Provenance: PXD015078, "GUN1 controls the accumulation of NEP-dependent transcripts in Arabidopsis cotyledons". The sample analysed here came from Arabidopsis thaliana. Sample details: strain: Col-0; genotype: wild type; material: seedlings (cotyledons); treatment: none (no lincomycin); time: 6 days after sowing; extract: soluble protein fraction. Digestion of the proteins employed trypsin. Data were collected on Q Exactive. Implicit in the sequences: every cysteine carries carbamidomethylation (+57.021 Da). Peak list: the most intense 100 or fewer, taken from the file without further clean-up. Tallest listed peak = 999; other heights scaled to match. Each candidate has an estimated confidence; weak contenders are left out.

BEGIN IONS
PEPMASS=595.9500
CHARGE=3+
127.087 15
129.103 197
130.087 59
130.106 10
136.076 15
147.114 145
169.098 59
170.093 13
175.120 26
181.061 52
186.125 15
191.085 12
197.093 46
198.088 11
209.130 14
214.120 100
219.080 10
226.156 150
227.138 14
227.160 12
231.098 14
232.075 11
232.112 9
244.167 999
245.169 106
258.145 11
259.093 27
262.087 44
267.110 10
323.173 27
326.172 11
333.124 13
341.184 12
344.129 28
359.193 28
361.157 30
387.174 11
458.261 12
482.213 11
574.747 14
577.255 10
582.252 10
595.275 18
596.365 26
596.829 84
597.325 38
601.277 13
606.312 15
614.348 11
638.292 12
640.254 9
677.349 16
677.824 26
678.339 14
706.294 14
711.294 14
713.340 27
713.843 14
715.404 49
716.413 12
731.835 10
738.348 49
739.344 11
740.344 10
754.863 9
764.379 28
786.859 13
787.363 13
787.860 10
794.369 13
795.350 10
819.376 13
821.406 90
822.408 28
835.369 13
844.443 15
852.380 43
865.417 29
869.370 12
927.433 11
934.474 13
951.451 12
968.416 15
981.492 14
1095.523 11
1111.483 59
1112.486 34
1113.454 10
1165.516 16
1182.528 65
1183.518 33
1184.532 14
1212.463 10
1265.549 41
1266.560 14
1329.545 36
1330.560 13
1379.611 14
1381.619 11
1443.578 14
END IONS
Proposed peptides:
#1 VNM(ox)ACVNHETGVVDPK (confidence 0.99)
Chemical formula: C73H120N22O26S2
Calculated monoisotopic mass: 1784.8186 Da
Matched intensity: 63%
Bonds covered: 12 of 15
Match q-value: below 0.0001
Neutral mass: 1784.828 Da
Order taken from the database: V1-N2, C5-V6, G11-V12
Fragment ions: 129.10 (y1-H2O) | 130.09 (y1-NH3) | 130.11 (y1-H2O 13C) | 147.11 (y1) | 186.13 (a2) | 191.09 (internal M(ox)A-CO) | 197.09 (b2-NH3) | 214.12 (b2) | 219.08 (internal M(ox)A) | 226.16 (y2-H2O) | 227.14 (y2-NH3) | 227.16 (y2-H2O 13C) | 231.10 (internal ET) | 232.08 (internal AC) | 244.17 (y2) | 245.17 (y2 13C) | 258.15 (internal TGV) | 262.09 (internal NM(ox)) | 267.11 (internal HE) | 333.12 (internal NM(ox)A) | 341.18 (y3-H2O) | 344.13 (b3-NH3) | 359.19 (y3) | 361.16 (b3) | 458.26 (y4) | 614.35 (y6) | 677.82 (y12^2+) | 713.34 (y13^2+) | 713.84 (y13^2+ 13C) | 715.40 (y7) | 716.41 (y7 13C) | 754.86 (y14-CH4SO^2+) | 786.86 (y14^2+) | 787.36 (y14^2+ 13C) | 787.86 (y14^2+ 13C2) | 835.37 (y15-NH3^2+) | 844.44 (y8) | 981.49 (y9) | 1095.52 (y10) | 1212.46 (b11-NH3)